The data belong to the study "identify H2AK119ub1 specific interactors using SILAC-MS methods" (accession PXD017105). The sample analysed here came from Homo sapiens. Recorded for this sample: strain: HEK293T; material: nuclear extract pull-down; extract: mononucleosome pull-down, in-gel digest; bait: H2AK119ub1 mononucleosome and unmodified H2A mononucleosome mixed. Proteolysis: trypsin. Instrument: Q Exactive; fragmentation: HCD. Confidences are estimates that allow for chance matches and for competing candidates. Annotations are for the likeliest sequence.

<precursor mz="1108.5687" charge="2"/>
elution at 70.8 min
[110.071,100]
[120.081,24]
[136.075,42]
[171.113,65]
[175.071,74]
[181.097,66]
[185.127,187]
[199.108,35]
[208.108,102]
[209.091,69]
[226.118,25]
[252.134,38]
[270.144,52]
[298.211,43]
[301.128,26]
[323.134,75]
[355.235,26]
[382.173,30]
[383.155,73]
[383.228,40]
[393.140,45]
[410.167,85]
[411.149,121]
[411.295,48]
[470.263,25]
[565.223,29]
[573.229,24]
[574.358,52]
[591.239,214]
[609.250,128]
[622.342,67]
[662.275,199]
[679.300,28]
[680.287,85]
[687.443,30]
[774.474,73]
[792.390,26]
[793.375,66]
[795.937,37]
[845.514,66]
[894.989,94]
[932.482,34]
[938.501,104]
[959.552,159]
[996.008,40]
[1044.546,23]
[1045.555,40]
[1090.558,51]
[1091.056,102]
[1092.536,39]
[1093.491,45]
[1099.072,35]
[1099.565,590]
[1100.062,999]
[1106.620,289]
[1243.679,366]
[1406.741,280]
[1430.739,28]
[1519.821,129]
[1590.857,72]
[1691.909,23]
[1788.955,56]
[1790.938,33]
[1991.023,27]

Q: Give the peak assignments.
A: 185.13 = y1 +R(+10); 298.21 = y2 +L; 411.30 = y3 +L; 574.36 = y4 +Y; 687.44 = y5 +L; 774.47 = y6 +S; 845.51 = y7 +A; 959.55 = y8 +N; 1106.62 = y9 +F; 1243.68 = y10 +H; 622.34 = y10²⁺; 1406.74 = y11 +Y; 1519.82 = y12 +L; 1590.86 = y13 +A; 795.94 = y13²⁺; 1691.91 = y14 +T; 1788.96 = y15 +P; 894.99 = y15²⁺; 938.50 = y16²⁺ +S; 1991.02 = y17 +D; 996.01 = y17²⁺; 1044.55 = y18²⁺ +P; 226.12 = b2 +QP; 208.11 = b2-H2O; 209.09 = b2-NH3; 323.13 = b3-H2O; 410.17 = b4-H2O; 411.15 = b4-NH3; 609.25 = b6-NH3; 679.30 = b7-H2O; 680.29 = b7-NH3; 792.39 = b8-H2O; 793.38 = b8-NH3; 1093.49 = b10-NH3; 1099.57 = parent-H2O²⁺; 1100.06 = parent-NH3²⁺; 171.11 = PT-CO internal; 181.10 = PT-H2O internal; 199.11 = PT internal; 252.13 = PTA-H2O internal; 270.14 = PTA internal; 301.13 = YH internal; 383.23 = PTAL internal; 110.07 = imm. H; 120.08 = imm. F; 136.08 = imm. Y

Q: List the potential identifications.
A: QPDSPTALYHFNASLYLLR(+10)
Estimated confidence: 99%